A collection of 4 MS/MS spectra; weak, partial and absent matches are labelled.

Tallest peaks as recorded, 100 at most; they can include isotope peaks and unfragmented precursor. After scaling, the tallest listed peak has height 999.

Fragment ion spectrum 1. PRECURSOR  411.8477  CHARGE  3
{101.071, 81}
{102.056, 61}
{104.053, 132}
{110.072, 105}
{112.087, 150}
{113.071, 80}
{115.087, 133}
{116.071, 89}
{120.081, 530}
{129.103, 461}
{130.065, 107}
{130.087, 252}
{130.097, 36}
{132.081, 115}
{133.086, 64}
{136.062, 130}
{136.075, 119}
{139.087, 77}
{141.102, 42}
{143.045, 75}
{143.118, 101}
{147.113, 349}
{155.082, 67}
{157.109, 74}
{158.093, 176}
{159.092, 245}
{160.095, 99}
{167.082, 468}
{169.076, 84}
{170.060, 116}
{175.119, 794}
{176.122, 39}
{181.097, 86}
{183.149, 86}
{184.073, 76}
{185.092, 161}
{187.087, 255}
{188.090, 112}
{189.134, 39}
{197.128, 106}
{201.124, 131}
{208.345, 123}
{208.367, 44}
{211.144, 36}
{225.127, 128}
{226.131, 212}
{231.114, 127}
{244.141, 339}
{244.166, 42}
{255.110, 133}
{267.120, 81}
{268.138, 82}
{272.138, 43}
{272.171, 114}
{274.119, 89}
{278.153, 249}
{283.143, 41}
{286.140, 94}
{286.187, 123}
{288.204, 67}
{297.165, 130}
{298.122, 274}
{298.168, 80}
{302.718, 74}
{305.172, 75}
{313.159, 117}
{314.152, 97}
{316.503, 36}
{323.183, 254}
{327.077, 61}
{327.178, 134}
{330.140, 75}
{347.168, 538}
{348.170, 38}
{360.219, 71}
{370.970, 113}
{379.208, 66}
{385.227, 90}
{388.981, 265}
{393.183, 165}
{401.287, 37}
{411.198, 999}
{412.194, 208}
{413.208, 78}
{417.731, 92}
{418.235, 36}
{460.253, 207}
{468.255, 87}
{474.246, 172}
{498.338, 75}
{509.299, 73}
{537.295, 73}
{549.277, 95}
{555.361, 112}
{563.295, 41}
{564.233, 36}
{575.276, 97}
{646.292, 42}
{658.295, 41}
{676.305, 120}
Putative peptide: RST(+79.97)FSDIGDR
ID confidence: 65%
Alternatives: RSTFS(+79.97)DIGDR [20%]; RS(+79.97)TFSDIGDR [15%]
Annotation (first sequence): 112.09 (R-NH3 immonium), 120.08 (F immonium), 157.11 (y1-H2O), 158.09 (y1-NH3), 175.12 (y1), 176.12 (y1 isotope), 226.13 (b2-H2O), 244.14 (b2), 272.14 (y2-H2O), 286.14 (internal-DIG), 327.18 (b3-H3PO4), 330.14 (y3-NH3), 347.17 (y3), 348.17 (y3 isotope), 460.25 (y4), 474.25 (b4-H3PO4), 575.28 (y5), 676.31 (b6-H3PO4)

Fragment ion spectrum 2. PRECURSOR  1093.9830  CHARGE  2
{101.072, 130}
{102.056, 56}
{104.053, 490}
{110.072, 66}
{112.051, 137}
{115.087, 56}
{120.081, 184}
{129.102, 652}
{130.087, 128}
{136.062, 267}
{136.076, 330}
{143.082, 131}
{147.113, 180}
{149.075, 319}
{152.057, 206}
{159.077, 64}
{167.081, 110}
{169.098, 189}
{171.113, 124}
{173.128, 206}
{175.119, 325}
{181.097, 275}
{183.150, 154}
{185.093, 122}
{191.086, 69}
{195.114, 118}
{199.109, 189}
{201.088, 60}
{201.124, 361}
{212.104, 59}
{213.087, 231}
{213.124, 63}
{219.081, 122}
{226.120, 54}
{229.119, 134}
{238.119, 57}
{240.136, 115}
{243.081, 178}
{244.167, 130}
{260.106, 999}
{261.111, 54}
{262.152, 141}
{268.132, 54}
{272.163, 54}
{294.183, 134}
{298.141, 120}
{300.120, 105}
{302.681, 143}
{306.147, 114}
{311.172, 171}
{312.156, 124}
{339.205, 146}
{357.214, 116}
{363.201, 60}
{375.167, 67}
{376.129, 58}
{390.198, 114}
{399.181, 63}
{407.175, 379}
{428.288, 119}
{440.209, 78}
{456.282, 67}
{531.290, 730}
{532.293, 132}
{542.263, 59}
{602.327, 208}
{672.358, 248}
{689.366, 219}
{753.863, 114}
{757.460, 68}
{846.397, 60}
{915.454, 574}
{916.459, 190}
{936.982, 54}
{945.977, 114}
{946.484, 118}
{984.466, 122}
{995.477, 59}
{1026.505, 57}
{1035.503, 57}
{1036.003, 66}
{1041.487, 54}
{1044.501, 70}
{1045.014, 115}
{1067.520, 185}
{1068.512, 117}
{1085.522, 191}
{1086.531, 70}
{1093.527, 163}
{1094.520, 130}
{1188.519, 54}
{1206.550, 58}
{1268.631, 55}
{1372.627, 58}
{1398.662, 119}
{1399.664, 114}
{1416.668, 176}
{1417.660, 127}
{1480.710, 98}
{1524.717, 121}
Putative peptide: MQFASPDVQTS(+79.97)PESAPATSR
ID confidence: 85%
Alternatives: -
Modifications: phosphorylation on S11
Annotation: 101.07 (Q immonium), 102.06 (E immonium), 104.05 (M immonium), 120.08 (F immonium), 175.12 (y1), 240.14 (internal-APA), 243.08 (b2-NH3), 260.11 (b2), 261.11 (b2 isotope), 262.15 (y2), 300.12 (internal-SPD), 306.15 (internal-FAS), 312.16 (internal-PDV), 363.20 (y3), 407.18 (b3), 531.29 (y5), 532.29 (y5 isotope), 602.33 (y6), 689.37 (y7), 915.45 (y9), 916.46 (y9 isotope), 984.47 (y10-H3PO4), 1085.52 (y11-H3PO4), 1086.53 (y11-H3PO4 isotope), 1524.72 (y15-H3PO4)

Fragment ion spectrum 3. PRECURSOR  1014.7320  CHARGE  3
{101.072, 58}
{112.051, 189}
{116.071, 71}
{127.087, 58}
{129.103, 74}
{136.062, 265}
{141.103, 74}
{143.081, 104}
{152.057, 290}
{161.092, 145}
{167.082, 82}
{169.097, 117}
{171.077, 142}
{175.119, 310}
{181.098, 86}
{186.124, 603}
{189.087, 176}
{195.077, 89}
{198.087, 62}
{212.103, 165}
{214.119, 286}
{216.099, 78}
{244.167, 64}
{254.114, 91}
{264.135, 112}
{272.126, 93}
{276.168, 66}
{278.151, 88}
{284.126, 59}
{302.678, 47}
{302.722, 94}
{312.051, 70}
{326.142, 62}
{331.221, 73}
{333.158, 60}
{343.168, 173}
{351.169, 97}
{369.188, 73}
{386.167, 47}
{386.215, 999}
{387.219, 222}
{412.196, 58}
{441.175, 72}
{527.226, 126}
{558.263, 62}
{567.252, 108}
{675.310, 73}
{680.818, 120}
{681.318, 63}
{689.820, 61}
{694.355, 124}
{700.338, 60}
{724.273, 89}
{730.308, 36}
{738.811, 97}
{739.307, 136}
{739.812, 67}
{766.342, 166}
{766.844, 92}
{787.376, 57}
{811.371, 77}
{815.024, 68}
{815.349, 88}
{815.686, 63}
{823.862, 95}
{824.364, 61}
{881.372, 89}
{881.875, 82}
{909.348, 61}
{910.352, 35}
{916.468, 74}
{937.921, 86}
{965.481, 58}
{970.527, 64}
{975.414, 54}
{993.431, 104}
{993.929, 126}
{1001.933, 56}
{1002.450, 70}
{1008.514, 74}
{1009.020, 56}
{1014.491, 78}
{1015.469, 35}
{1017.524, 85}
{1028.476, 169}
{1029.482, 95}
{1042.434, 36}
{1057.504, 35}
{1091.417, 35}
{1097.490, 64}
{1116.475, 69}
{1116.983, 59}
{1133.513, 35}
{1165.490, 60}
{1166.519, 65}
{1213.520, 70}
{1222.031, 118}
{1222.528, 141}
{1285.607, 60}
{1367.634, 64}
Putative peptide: TSTNPNNDQLDDLS(+79.97)TDSS(+79.97)EEMGAERR
ID confidence: 15%
Alternatives: TSTNPNNDQLDDLS(+79.97)TDS(+79.97)SEEMGAERR [15%]; TST(+79.97)NPNNDQLDDLSTDSS(+79.97)EEMGAERR [5%]; TST(+79.97)NPNNDQLDDLSTDS(+79.97)SEEMGAERR [5%]
Annotation (first sequence): 101.07 (Q immonium), 161.09 (a2), 171.08 (b2-H2O), 175.12 (y1), 189.09 (b2), 272.13 (b3-H2O), 331.22 (y2), 386.17 (b4-H2O), 567.25 (y10-H3PO4 2+), 724.27 (y12 2+), 1091.42 (y18-NH3 2+), 1133.51 (y10-H3PO4)

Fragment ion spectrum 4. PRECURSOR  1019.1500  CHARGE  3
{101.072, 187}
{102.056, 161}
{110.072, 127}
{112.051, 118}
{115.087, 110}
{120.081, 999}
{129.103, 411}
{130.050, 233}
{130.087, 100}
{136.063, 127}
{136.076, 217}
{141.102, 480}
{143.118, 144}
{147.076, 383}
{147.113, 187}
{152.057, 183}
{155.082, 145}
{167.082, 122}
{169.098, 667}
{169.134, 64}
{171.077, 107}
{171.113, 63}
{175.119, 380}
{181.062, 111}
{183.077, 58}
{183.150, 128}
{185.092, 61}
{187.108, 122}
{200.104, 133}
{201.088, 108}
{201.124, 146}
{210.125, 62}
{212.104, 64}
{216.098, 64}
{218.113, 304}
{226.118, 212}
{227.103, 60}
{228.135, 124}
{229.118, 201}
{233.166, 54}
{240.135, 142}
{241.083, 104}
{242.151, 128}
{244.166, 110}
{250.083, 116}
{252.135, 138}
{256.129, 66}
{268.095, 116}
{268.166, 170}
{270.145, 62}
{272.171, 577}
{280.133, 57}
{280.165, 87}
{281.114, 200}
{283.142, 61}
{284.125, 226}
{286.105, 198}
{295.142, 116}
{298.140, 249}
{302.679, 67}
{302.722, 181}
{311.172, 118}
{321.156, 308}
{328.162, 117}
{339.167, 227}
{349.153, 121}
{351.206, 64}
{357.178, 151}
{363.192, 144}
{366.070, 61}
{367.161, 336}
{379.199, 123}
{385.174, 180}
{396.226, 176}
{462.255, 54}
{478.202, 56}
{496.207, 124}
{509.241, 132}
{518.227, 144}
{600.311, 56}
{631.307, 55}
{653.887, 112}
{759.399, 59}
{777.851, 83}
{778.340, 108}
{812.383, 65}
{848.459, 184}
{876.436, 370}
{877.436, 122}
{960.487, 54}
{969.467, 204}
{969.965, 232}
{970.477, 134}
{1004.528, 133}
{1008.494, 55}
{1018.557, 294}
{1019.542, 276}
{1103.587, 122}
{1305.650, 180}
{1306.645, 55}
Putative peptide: ESS(+79.97)VEPAVQATEDLTISDVKPSTEVTDK
ID confidence: 60%
Alternatives: ES(+79.97)SVEPAVQATEDLTISDVKPSTEVTDK [25%]
Annotation (first sequence): 101.07 (Q immonium), 102.06 (a1), 129.10 (y1-H2O), 130.09 (y1-NH3), 147.11 (y1), 286.11 (b3-H3PO4), 363.19 (y3), 366.07 (b3-H2O), 385.17 (b4-H3PO4), 462.26 (y4), 876.44 (y8), 877.44 (y8 isotope), 1004.53 (y9), 1103.59 (y10), 1305.65 (y12), 1306.65 (y12 isotope)

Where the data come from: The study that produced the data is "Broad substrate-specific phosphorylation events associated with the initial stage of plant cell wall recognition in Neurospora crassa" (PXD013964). The sample comes from Neurospora crassa. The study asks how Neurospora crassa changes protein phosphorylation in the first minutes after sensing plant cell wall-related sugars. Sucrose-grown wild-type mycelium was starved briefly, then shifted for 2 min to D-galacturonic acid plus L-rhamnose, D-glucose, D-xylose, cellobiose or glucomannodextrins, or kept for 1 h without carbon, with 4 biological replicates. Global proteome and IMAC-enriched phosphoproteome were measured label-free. Proteins were proteolysed with trypsin. Data acquired on Q Exactive.